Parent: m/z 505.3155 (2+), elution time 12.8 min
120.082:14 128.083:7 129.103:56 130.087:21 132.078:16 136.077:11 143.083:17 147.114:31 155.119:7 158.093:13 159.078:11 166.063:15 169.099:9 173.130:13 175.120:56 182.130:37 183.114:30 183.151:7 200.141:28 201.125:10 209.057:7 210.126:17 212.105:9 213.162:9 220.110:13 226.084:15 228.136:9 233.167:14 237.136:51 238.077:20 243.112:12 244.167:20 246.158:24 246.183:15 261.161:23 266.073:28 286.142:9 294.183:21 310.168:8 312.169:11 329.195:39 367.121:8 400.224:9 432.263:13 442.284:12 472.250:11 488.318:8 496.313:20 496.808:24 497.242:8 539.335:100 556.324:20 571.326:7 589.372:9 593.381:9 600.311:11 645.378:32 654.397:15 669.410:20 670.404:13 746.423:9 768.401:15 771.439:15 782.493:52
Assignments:
y1: 175.120
y4: 442.284
y5: 556.324
y6: 669.410
y7: 782.493
b3: 228.136
y1-NH3: 158.093
b3-H2O: 210.126
a3: 200.141
precursor-H2O^2: 496.313
precursor-NH3^2: 496.808
First choice: GAVLINGLPR
Probability correct: 0.95
Not ruled out: GAVLINLGPR 0.05
The peaks leave doubt about the order of one residue pair.
PTMs: none
Molecular formula: C45H80N14O12
Monoisotopic mass: 1008.6080 Da
Precursor mass error: +8.3 ppm
Share of listed intensity explained: 22%
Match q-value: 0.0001
From protein: ATP-binding cassette sub-family G member 1 (ABCG1, P45844)
Location: 141-150
Taxon: Homo sapiens
Neutral mass: 1008.616 Da
Order taken from the database: G1-V3, G7-P9

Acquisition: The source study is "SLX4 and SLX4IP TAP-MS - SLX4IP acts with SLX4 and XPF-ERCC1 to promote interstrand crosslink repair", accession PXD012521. The sample material stems from Homo sapiens. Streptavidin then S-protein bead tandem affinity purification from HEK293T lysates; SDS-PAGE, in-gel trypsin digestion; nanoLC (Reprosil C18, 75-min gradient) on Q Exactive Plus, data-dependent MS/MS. Sample details: strain: HEK293T; material: cells; genotype: stable expression of C-terminal SFB-tagged SLX4IP; treatment: untreated; extract: tandem affinity purification (streptavidin and S-protein beads). The enzyme used for digestion was trypsin. The peptide ions were fragmented by HCD.